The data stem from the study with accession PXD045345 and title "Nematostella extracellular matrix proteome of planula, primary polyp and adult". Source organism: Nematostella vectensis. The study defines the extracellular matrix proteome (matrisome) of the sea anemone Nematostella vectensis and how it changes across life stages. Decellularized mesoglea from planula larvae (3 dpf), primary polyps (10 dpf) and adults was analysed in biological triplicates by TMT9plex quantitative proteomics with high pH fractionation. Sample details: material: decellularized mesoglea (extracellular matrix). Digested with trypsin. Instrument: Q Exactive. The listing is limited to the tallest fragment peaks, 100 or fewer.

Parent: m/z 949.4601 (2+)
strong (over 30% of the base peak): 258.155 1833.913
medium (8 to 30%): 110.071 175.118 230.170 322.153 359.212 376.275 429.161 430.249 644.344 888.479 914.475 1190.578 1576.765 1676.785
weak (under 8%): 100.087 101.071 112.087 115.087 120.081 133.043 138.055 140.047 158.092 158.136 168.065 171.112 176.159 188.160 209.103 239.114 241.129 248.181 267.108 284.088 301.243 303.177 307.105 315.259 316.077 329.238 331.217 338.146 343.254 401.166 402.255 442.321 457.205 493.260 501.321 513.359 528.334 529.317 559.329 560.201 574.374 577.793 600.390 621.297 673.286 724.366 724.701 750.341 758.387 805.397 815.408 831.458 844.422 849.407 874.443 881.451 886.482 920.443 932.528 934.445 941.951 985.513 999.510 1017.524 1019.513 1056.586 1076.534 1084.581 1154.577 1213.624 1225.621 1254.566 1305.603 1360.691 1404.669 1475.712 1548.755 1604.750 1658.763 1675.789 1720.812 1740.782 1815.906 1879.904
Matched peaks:
imm. R-NH3	112.087
imm. F	120.081
y1-NH3	158.092
y1	175.118
whole tag	230.170
y2-CH4SO	258.155
y2	322.153
a1	331.217
b1	359.212
a2	402.255
b2	430.249
y7++	457.205
a3	501.321
b3	529.317
y5-CH4SO	621.297
b4	644.344
y6-CH4SO	750.341
b5	758.387
b6	815.408
y7-CH4SO	849.407
a7	886.482
b7	914.475
y8-CH4SO	920.443
b8	985.513
y9-CH4SO	1019.513
a9	1056.586
y10-CH4SO	1076.534
b9	1084.581
y11-CH4SO	1190.578
b10	1213.624
y11	1254.566
y12-CH4SO	1305.603
b11	1360.691
y13-CH4SO	1404.669
y14-CH4SO	1475.712
b13	1576.765
Putative IDs:
1) [TMT6plex]-EAVDNGVAVEFTDM[Oxidation]R - confident, 99%
Modified residues: a TMT 6/10/11-plex tag on the N-terminus and oxidation on M14
Formula: C77[13C]4H129N20[15N]O29S
Theoretical neutral mass: 1896.9090 Da
Error: -1.8 ppm
Intensity explained: 47%
Bonds covered: 13 of 14
Neutral mass: 1896.906 Da
Order taken from the database: T12-D13